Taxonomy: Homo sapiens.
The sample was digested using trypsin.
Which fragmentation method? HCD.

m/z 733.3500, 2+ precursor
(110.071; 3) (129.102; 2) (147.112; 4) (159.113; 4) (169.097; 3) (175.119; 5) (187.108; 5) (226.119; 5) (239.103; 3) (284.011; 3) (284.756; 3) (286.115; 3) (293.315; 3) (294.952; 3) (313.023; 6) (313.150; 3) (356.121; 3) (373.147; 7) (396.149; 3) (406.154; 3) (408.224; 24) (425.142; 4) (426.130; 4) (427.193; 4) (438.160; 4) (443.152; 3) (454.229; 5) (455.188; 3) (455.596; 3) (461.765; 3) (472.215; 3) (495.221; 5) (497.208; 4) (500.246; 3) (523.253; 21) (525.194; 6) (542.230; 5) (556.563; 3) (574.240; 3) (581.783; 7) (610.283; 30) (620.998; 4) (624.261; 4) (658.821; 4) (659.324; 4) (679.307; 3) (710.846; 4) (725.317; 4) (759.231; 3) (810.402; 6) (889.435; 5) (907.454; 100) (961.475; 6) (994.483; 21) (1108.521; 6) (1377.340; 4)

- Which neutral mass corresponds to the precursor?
  1464.685 Da, calculated as (m/z − 1.00728) × 2.

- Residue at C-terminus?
  That is lysine (K).

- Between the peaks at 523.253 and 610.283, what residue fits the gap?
  The difference is 87.030, which corresponds to serine (S), residue mass 87.032.

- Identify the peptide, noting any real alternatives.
  VSGNNSPSLSN[+0.9840]GGFK - secure

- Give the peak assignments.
  147.112 -> y1+, 408.224 -> y4+, 523.253 -> y5+, 610.283 -> y6+, 810.402 -> y8+, 907.454 -> y9+, 454.229 -> y9++, 994.483 -> y10+, 1108.521 -> y11+, 187.108 -> b2+, 472.215 -> b5+, 129.102 -> y1-H2O+, 889.435 -> y9-H2O+, 169.097 -> b2-H2O+, 226.119 -> b3-H2O+, 455.188 -> b5-NH3+, 725.317 -> b8-H2O+, 159.113 -> a2+, 286.115 -> int(GNN), 373.147 -> int(SGNN)

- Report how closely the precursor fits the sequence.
  The m/z calculates to 733.3495, so the error is +0.7 ppm.